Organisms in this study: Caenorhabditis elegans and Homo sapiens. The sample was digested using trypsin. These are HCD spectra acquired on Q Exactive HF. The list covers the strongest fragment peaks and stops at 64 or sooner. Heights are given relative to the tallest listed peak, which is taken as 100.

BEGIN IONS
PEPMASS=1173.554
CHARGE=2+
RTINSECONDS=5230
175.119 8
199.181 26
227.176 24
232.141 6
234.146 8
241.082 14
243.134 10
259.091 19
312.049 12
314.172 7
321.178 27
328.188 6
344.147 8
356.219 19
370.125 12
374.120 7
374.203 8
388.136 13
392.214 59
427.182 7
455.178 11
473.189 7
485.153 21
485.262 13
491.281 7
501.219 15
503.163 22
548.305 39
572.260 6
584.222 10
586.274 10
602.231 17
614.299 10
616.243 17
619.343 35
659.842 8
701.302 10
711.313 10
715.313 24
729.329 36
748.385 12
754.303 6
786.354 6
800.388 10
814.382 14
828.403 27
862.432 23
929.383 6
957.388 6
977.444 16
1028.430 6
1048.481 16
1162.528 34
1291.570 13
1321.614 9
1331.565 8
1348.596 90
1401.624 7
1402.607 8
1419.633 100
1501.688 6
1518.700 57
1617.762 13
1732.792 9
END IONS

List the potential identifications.
1) LIEEEDVVAGENADNEAGVASSK: 0.99

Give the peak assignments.
* 199.181 = a2
* 227.176 = b2
* 234.146 = y2
* 241.082 = EE-H2O internal
* 243.134 = IE internal
* 259.091 = EE internal
* 314.172 = DVV internal
* 321.178 = y3
* 344.147 = EDV internal
* 356.219 = b3
* 370.125 = EEE-H2O internal
* 374.120 = EED internal
* 374.203 = y4-H2O
* 388.136 = EEE internal
* 392.214 = y4
* 473.189 = EEDV internal
* 485.262 = b4
* 491.281 = y5
* 501.219 = IEEE internal
* 503.163 = EEED internal
* 548.305 = y6
* 614.299 = b5
* 619.343 = y7
* 701.302 = y15-H2O^2
* 711.313 = b6-H2O
* 729.329 = b6
* 748.385 = y8
* 800.388 = y17-H2O^2
* 828.403 = b7
* 862.432 = y9
* 977.444 = y10
* 1048.481 = y11
* 1162.528 = y12
* 1291.570 = y13
* 1331.565 = y14-NH3
* 1348.596 = y14
* 1401.624 = y15-H2O
* 1402.607 = y15-NH3
* 1419.633 = y15
* 1501.688 = y16-NH3
* 1518.700 = y16
* 1617.762 = y17
* 1732.792 = y18

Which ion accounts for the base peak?
m/z 1419.633 is assigned as y15, that is, the last 15 residues (AGENADNEAGVASSK), charge 1+.

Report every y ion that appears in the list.
y2, y3, y4, y5, y6, y7, y8, y9, y10, y11, y12, y13, y14, y15, y16, y17 and y18.

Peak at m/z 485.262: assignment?
m/z: 485.262 | Ion: b4 | Description: the first 4 residues (LIEE), charge 1+